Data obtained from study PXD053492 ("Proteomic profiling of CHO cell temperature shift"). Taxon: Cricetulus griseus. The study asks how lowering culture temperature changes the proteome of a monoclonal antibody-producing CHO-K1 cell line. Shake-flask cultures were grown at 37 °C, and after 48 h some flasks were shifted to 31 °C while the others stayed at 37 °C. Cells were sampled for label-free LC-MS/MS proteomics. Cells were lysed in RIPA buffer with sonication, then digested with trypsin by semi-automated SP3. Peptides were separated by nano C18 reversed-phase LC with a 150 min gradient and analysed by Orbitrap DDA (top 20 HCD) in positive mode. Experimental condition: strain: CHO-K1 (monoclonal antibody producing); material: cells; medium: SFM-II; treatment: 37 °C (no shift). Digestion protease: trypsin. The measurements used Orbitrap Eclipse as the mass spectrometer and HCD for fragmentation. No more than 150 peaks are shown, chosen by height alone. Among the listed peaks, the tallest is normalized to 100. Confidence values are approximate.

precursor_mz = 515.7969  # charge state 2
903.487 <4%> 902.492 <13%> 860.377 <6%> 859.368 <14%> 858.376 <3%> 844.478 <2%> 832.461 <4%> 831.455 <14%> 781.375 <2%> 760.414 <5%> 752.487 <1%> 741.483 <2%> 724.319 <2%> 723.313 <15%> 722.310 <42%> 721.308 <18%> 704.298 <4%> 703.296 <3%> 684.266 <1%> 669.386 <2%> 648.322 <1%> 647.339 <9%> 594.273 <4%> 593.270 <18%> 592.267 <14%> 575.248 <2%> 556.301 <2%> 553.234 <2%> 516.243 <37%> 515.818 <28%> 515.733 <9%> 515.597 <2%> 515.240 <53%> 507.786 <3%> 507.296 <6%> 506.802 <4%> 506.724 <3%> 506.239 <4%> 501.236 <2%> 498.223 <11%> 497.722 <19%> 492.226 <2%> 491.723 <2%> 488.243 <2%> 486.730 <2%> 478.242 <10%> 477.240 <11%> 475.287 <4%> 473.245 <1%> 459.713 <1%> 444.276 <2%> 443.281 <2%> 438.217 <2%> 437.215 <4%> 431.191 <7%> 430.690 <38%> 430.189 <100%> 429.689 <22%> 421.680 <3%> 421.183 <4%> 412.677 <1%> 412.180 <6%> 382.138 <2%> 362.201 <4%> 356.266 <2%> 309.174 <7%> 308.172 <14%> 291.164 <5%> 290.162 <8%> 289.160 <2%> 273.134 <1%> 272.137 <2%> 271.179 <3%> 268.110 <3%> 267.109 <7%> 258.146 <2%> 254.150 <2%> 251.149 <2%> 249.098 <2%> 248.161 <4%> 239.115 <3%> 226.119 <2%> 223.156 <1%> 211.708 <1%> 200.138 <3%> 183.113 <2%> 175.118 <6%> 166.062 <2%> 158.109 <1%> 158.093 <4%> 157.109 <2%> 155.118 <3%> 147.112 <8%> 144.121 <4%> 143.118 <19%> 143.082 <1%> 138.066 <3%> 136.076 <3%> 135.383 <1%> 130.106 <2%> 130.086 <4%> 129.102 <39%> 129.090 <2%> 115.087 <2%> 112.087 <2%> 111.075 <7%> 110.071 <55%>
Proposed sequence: KAAIGDINTK
Assignment confidence: 90%
Alternatives: none
Modified residues: none | Molecular formula: C44H79N13O15 | Monoisotopic mass: 1029.5819 Da | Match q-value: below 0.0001 | Protein match: Structural maintenance of chromosomes protein (Smc4, A0A8C2MZE3) | Observed mass: 1029.579 Da | Order not shown by the fragments: G5-D6
Fragment annotation: y1-H2O (129.102); y1-NH3 (130.086); y1-H2O iso1 (130.106); y1 (147.112); b2-NH3 (183.113); b2 (200.138); y2 (248.161); b3-NH3 (254.150); b3 (271.179); y3 (362.201); y4 (475.287); parent-H2O^2 (506.802); b6 (556.301); y6 (647.339); b7 (669.386); y7 (760.414); y8 (831.455); y8 iso1 (832.461); y9 (902.492)